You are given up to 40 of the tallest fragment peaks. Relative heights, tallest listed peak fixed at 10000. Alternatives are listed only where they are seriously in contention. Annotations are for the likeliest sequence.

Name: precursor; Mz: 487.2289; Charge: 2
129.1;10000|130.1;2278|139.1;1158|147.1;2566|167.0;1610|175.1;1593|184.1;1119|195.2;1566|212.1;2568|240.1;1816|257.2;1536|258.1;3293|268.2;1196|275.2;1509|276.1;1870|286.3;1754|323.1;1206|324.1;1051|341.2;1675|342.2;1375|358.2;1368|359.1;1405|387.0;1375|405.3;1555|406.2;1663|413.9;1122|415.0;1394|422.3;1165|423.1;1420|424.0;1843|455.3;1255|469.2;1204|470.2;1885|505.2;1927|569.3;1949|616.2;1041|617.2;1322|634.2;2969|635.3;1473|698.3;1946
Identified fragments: 147.1: y1; 129.1: y1-H2O; 258.1: b2-H2O; 276.1: y2 or b2; 405.3: y3-H2O or b3-H2O; 406.2: b3-NH3 or y3-NH3; 423.1: b3 or y3; 698.3: y5 or b5
ID: KM[Oxidation]M[Oxidation]QFEK
Conf.: moderate, 80%
Next best: nothing close

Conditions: The origin of the sample is Mus musculus. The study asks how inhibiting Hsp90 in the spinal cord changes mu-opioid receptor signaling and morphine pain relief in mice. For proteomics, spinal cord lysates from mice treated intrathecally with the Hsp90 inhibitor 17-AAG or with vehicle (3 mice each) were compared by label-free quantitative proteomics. Conditions of this sample: material: spinal cord lysate; extract: SDS-PAGE gel slice, in-gel trypsin digest. Run on Orbitrap Fusion Lumos. Fragment tolerance: 0.5 m/z.